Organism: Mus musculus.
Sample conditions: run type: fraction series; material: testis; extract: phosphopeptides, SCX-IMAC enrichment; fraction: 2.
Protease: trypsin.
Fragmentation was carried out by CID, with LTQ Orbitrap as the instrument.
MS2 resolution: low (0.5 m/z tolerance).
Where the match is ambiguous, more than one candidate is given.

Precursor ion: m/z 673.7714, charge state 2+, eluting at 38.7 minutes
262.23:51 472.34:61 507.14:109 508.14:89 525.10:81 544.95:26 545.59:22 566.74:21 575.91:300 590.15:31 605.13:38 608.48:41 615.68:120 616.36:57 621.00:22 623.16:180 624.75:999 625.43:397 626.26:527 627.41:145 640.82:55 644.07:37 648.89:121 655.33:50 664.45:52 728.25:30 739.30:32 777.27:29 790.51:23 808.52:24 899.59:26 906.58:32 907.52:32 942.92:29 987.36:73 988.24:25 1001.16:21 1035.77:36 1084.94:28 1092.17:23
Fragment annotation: y2 +SR = 262.23, y4 +PI = 472.34, y6 +PG = 626.26, y8 +S(ph)L = 906.58, y6-H2O = 608.48, y8-H3PO4 = 808.52, b5-H2O = 590.15, b6-H3PO4 = 623.16, b8-H3PO4 = 777.27, b10-H3PO4 = 987.36, prec-H3PO4 2+ = 624.75, y6 isotope = 627.41, b10-H3PO4 isotope = 988.24
First choice: SS(ph)ADS(ph)LPGPISR
Confidence in the match: low
Competing matches: S(ph)SADS(ph)LPGPISR (low)
Protein: Nuclear receptor coactivator 5 (Ncoa5, Q91W39)
Taxon: Mus musculus
Precursor neutral mass: 1345.528 Da